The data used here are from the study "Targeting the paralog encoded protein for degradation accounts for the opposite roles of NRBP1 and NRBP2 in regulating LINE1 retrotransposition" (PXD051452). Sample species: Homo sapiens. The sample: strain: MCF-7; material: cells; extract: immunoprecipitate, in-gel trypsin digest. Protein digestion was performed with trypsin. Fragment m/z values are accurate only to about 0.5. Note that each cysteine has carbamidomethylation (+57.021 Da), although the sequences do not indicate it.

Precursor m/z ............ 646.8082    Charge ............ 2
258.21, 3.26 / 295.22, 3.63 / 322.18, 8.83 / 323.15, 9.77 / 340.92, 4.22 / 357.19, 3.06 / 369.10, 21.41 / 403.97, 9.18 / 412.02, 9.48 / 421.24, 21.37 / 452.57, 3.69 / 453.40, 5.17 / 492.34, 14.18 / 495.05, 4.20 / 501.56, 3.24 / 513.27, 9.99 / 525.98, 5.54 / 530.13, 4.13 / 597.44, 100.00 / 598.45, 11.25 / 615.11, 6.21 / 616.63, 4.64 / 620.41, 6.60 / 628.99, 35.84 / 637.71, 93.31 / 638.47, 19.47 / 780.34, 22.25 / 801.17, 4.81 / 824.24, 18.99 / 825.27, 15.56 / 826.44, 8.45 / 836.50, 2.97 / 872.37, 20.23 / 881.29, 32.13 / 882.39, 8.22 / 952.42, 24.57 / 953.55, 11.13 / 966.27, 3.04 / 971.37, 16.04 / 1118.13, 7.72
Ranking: {"(+26)-AGSVATCQAVM(ox)R": "90%"}
Calculated mass: 1291.6013 Da
Precursor mass error: +0.4 ppm
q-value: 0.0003
Protein match: Pre-mRNA-processing factor 6 (PRPF6, O94906)
Position in protein: 516-527
Measured neutral mass: 1291.602 Da
Interpreted peaks: 322.18 -> y2, 323.15 -> b4-18, 340.92 -> b4, 412.02 -> b5, 421.24 -> y3, 492.34 -> y4, 513.27 -> b6, 620.41 -> y5, 637.71 -> p-18(2+), 780.34 -> y6, 801.17 -> b8, 872.37 -> b9, 881.29 -> y7, 882.39 -> y7 13C, 952.42 -> y8, 953.55 -> y8 13C, 971.37 -> b10